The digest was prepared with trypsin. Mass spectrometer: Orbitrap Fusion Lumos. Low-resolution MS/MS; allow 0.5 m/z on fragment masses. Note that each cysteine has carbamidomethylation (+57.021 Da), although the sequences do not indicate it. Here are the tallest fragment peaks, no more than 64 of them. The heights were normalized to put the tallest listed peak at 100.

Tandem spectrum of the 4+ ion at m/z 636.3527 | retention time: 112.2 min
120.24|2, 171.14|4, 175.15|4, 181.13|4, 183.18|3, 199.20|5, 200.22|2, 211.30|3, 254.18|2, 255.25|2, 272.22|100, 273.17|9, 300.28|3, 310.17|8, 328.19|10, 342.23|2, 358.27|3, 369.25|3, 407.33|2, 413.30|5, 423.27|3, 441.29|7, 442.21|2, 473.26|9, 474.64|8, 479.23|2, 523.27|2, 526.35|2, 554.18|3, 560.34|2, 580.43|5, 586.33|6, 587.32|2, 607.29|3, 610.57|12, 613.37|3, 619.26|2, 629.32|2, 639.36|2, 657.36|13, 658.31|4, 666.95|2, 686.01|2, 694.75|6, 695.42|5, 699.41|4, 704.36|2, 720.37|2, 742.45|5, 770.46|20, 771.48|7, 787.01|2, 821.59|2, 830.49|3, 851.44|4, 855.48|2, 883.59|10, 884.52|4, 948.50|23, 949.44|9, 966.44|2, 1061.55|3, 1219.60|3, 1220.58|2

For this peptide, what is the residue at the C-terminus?
The residue is arginine (R).

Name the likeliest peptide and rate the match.
LPLFDLAIPTELPGVDTHILDPR
Confidence in the match: high

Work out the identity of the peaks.
  175.15 y1
  183.18 a2
  211.30 b2
  254.18 y2-H2O
  272.22 y2
  369.25 y3-H2O
  586.33 b5
  587.32 b5 isotope
  610.57 y11++
  613.37 y5
  666.95 y12++
  699.41 b6
  742.45 a7
  770.46 b7
  771.48 b7 isotope
  830.49 y15++
  851.44 y7
  883.59 b8
  884.52 b8 isotope
  948.50 y8-H2O
  1219.60 y11
  1220.58 y11 isotope